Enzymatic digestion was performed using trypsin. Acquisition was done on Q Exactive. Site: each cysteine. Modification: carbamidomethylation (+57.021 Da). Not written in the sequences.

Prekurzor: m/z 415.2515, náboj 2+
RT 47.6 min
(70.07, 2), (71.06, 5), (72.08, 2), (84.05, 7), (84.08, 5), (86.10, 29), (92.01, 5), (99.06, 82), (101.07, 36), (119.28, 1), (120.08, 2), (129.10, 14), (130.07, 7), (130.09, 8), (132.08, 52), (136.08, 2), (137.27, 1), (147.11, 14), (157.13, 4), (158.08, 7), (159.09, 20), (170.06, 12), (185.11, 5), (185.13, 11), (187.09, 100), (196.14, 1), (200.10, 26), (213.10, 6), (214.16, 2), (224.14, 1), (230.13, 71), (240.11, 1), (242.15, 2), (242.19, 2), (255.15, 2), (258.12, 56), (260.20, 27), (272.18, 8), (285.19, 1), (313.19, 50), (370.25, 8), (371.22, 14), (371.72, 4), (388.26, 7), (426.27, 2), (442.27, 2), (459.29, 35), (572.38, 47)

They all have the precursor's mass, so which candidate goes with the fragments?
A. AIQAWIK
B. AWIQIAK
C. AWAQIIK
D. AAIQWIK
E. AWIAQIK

Option E. Matched ions (b and y): 4 for A, 4 for B, 4 for C, 2 for D and 6 for E.

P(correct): 99%
Fragment annotation:
* 147.11 = y1
* 260.20 = y2
* 388.26 = y3
* 459.29 = y4
* 572.38 = y5
* 258.12 = b2
* 129.10 = y1-18
* 130.09 = y1-17
* 242.19 = y2-18
* 370.25 = y3-18
* 371.22 = y3-17
* 442.27 = y4-17
* 240.11 = b2-18
* 230.13 = a2
* 157.13 = internal IA-28
* 185.13 = internal IA
* 200.10 = internal AQ
* 214.16 = internal QI-28
* 242.15 = internal QI
* 313.19 = internal IAQ
* 426.27 = internal IAQI
* 84.05 = imm Q-17
* 84.08 = imm K-17
* 86.10 = imm L/I
* 101.07 = imm Q
* 159.09 = imm W